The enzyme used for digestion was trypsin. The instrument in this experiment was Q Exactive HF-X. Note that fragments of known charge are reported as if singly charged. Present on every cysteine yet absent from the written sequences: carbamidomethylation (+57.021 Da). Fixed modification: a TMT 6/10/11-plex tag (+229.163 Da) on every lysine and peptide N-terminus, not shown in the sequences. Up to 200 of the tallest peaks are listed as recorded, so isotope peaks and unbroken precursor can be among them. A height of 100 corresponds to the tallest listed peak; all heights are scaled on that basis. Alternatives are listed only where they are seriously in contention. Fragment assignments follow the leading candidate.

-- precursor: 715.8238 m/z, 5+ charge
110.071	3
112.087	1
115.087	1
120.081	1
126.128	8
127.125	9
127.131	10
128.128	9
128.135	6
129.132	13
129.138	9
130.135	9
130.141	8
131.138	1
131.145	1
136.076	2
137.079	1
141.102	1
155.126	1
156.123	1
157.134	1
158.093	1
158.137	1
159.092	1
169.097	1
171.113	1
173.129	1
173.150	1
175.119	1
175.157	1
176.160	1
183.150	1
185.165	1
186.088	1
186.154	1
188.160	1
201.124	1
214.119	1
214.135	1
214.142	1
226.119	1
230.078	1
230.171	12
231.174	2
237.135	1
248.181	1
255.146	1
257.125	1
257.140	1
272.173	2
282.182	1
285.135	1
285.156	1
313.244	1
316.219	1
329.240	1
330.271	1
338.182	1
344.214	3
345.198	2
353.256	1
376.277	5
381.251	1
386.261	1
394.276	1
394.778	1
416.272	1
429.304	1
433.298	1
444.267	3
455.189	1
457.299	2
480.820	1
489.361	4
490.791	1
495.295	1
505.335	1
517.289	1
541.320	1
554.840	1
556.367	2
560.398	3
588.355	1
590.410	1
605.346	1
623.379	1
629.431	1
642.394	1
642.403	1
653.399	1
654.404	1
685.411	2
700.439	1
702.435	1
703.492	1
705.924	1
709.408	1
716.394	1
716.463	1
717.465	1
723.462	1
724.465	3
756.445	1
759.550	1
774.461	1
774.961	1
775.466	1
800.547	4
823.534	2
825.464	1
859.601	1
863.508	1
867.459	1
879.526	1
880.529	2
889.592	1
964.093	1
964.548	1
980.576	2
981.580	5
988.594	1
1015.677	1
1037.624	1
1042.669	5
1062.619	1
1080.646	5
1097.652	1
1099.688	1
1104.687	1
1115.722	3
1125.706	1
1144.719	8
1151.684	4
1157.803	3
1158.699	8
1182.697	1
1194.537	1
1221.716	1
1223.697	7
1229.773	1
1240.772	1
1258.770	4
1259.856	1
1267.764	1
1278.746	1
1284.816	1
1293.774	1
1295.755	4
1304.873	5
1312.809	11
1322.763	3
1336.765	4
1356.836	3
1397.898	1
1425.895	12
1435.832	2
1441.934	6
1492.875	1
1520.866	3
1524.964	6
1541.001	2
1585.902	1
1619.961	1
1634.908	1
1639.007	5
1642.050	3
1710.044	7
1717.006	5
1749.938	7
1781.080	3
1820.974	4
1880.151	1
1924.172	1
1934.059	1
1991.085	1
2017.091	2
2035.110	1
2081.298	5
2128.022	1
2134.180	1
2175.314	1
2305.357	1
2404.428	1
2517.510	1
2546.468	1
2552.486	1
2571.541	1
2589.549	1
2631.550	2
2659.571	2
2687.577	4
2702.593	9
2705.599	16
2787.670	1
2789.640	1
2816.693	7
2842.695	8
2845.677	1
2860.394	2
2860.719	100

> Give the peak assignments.
tag reporter 129.132; tag ion 230.171; tag reporter 127.131; tag reporter 128.128; tag reporter 130.135; tag reporter 127.125; tag reporter 129.138; tag reporter 126.128; tag reporter 130.141; b14 1749.938; tag reporter 128.135; y8 1441.934; y7 1304.873; y1 376.277; b15 1820.974; y5 800.547; b10 1295.755; y2 489.361; y10 1642.050; b2 444.267; y6 1157.803; Imm-H 110.071; b12 1520.866; b1 345.198; y9 1541.001; b17-H2O 2017.091; tag ion 13C 231.174; b17 2035.110; b8 1097.652; y3 590.410; a10 1267.764; Imm-F 120.081; b4 654.404; b3 541.320; tag reporter 131.138; y13-NH3 1924.172; b16 1934.059; b18 2134.180; tag reporter 131.145; a12 1492.875; a2 416.272; Imm-R-NH3 112.087; y17-NH3++ 1182.697; b13 1634.908; y4 703.492

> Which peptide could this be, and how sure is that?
{"DVPITSVRPTPQNDAITVHFKPITLK": 0.99}

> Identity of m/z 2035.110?
The ion b17 accounts for m/z 2035.110: the first 17 residues (DVPITSVRPTPQNDAIT), charge 1+.

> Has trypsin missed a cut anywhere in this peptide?
There are none.

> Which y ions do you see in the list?
y1, y2, y3, y4, y5, y6, y7, y8, y9 and y10.